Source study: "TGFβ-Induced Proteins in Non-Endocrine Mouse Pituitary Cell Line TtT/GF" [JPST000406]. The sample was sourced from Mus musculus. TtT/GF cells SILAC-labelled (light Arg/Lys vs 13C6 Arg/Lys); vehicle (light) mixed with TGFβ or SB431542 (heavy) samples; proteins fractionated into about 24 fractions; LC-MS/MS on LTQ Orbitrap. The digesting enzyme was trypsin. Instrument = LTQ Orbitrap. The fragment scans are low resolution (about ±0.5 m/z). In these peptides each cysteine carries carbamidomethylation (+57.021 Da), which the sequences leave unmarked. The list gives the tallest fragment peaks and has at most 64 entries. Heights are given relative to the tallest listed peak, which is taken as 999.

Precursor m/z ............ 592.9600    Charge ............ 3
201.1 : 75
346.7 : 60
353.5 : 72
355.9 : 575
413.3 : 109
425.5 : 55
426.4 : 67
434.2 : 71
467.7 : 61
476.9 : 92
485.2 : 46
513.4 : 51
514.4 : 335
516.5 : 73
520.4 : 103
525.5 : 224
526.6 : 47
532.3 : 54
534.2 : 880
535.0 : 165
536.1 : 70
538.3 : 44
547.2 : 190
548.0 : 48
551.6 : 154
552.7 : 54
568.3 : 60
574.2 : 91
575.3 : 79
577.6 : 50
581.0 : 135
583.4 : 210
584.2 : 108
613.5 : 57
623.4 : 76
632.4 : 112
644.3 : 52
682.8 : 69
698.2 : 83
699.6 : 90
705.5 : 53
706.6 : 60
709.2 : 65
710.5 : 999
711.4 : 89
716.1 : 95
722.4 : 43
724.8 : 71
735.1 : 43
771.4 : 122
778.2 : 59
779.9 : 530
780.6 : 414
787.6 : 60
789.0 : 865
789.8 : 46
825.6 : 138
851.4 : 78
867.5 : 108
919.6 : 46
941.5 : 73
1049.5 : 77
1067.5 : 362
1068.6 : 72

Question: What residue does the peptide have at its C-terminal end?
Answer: The residue is arginine (R).

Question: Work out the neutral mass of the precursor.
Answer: 1775.858 Da, the result of (m/z minus 1.00728) times 3.

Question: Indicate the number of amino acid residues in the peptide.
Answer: 16 residues long.

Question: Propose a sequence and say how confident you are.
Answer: TVQQHAGETDPVTTMR[Label:13C(6)] - 0.99

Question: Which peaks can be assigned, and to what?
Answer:
- 201.1: b2
- 355.9: y6²⁺
- 413.3: y3
- 426.4: b8²⁺
- 476.9: b9²⁺
- 514.4: y4
- 525.5: b10-H2O²⁺
- 534.2: b10²⁺
- 613.5: y5
- 632.4: b12²⁺
- 682.8: b13²⁺
- 710.5: y6
- 711.4: y6 13C
- 716.1: y13-H2O²⁺
- 722.4: b7
- 789.0: y14²⁺
- 825.6: y7
- 851.4: b8
- 1049.5: b10-H2O
- 1067.5: b10
- 1068.6: b10 13C

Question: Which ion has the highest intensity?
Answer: The signal at m/z 710.5 corresponds to y6, namely the last 6 residues (PVTTMR), charge 1+.

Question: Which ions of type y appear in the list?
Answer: y3, y4, y5, y6, y7 and y14.

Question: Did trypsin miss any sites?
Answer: No site was missed.